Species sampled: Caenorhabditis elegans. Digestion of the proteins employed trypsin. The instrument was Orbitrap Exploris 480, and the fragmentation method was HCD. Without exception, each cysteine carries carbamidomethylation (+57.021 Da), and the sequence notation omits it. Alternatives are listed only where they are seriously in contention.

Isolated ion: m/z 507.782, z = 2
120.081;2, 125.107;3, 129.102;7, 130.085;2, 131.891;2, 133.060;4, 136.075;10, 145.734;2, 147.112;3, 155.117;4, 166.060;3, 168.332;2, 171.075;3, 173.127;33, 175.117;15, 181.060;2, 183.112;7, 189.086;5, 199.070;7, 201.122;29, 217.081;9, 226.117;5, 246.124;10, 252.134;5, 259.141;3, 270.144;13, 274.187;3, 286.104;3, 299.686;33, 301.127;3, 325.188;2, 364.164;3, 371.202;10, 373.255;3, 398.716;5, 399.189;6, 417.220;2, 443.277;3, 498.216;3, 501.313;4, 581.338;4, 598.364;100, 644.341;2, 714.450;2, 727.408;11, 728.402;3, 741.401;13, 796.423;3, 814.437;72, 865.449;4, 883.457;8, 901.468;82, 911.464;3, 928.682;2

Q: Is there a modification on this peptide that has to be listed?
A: No modifications to list.

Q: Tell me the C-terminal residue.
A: Arginine, R.

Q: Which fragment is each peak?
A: 598.364 y5, 901.468 y8, 814.437 y7, 299.686 y5²⁺, 173.127 a2, 201.122 b2, 175.117 y1, 270.144 b3-H2O, 727.408 y6, 217.081 internal-SE, 883.457 y8-H2O, 183.112 b2-H2O, 199.070 internal-SE-H2O, 399.189 b4-H2O, 189.086 internal-SE-CO, 226.117 internal-PQ, 398.716 y7-H2O²⁺, 501.313 y4, 581.338 y5-NH3, 274.187 y2, 373.255 y3, 796.423 y7-H2O, 325.188 internal-PQV

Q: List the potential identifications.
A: ISSEPQVVR
Chance of being right: 99%
Next best: none

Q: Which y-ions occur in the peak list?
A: y1, y2, y3, y4, y5, y6, y7 and y8.

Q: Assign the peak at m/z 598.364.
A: What appears at m/z 598.364 is y5, namely the last 5 residues (PQVVR), charge 1+.